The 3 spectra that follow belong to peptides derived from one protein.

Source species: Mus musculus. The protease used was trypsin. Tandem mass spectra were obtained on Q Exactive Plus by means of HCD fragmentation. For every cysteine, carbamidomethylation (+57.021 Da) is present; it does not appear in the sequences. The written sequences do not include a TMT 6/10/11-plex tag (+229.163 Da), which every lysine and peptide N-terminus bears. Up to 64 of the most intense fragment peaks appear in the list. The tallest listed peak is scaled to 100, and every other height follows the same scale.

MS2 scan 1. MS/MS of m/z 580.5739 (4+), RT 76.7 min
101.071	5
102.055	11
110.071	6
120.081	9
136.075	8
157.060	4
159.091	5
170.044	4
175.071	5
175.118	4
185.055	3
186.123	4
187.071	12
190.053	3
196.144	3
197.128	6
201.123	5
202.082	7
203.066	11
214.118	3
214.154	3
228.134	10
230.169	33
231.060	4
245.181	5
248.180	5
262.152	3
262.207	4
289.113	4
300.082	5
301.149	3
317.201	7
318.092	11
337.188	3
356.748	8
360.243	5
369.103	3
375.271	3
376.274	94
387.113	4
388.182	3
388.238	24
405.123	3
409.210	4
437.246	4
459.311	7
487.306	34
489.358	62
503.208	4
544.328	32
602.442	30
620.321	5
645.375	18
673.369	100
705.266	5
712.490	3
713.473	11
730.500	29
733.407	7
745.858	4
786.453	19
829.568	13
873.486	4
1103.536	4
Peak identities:
- y1+ +K, 376.274
- y2+ +I, 489.358
- y2++, 245.181
- y3+ +L, 602.442
- y4+ +Q, 730.500
- y5+ +V, 829.568
- b1+ +S, 317.201
- b2+ +A, 388.238
- b3+ +V, 487.306
- b4+ +G, 544.328
- b5+ +E, 673.369
- b6+ +L, 786.453
- b7+ +S, 873.486
- b9+ +DD, 1103.536
- y4-H2O+, 712.490
- y4-NH3+, 713.473
- a2+, 360.243
- a3+, 459.311
- a5+, 645.375
- internal SS-H2O, 157.060
- internal SS, 175.071
- internal SD-H2O, 185.055
- internal NV-CO, 186.123
- internal GE, 187.071
- internal LS, 201.123
- internal SN, 202.082
- internal SD, 203.066
- internal NV, 214.118
- internal VQ, 228.134
- internal DD, 231.060
- internal SSN, 289.113
- internal SDD-H2O, 300.082
- internal SNV, 301.149
- internal SDD, 318.092
- internal SSNV, 388.182
- internal SDDS, 405.123
- imm Q, 101.071
- imm E, 102.055
- tag ion, 230.169
Plausible peptides: {"SAVGELSDDSSNVVQLIK": "99%"}

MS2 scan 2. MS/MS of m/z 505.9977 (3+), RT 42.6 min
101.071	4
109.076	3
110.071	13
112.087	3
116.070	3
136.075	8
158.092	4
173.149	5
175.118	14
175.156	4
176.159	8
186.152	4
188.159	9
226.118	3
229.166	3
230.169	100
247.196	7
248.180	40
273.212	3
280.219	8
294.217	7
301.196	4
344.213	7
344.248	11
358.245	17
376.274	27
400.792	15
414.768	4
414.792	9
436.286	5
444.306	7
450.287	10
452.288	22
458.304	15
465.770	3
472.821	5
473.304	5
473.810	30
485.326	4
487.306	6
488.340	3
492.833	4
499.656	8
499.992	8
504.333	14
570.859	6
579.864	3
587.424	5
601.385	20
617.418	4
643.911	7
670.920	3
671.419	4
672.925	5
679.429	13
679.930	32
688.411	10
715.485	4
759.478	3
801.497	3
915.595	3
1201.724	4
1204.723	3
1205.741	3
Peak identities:
- y1+ +K, 376.274
- y2+ +Q, 504.333
- y3+ +P, 601.385
- y3++, 301.196
- y4+ +S, 688.411
- y5+ +L, 801.497
- b1+ +K, 587.424
- b1++, 294.217
- b2+ +Q, 715.485
- b2++, 358.245
- b3++ +L, 414.792
- b4+ +S, 915.595
- b4++, 458.304
- b6++ +PQ, 570.859
- y2-NH3+, 487.306
- precursor-H2O+++, 499.992
- imm Q, 101.071
- tag ion, 230.169
Plausible peptides: {"KQLSPQK": "99%"}

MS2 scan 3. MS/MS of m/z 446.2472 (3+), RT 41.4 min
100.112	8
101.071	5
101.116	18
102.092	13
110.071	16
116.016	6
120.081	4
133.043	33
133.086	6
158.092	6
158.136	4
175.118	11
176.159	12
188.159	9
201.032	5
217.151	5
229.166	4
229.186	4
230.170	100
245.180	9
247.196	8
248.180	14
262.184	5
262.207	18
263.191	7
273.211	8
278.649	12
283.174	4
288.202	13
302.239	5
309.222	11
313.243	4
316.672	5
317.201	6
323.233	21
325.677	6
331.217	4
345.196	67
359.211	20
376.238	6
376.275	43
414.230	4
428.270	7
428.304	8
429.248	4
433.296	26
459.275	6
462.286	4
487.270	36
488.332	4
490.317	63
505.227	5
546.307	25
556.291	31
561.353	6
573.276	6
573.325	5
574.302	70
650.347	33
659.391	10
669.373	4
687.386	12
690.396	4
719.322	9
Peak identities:
- y1+ +K, 376.275
- y2+ +G, 433.296
- y2++, 217.151
- y3+ +G, 490.317
- y4+ +C, 650.347
- y4++, 325.677
- b1+ +E, 359.211
- b2+ +Q, 487.270
- b3+ +S, 574.302
- b4+ +L, 687.386
- b3-H2O+, 556.291
- b4-H2O+, 669.373
- a1+, 331.217
- a2+, 459.275
- a3+, 546.307
- a4+, 659.391
- imm Q, 101.071
- imm C(cam), 133.043
- tag ion, 230.170
Plausible peptides: {"EQSLCGGK": "99%"}

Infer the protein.
Integrin beta-2 (Itgb2, P11835).

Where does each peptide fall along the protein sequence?
KQLSPQK (97-103), SAVGELSDDSSNVVQLIK (341-358), EQSLCGGK (456-463).

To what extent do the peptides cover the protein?
33 out of 771 residues (4%).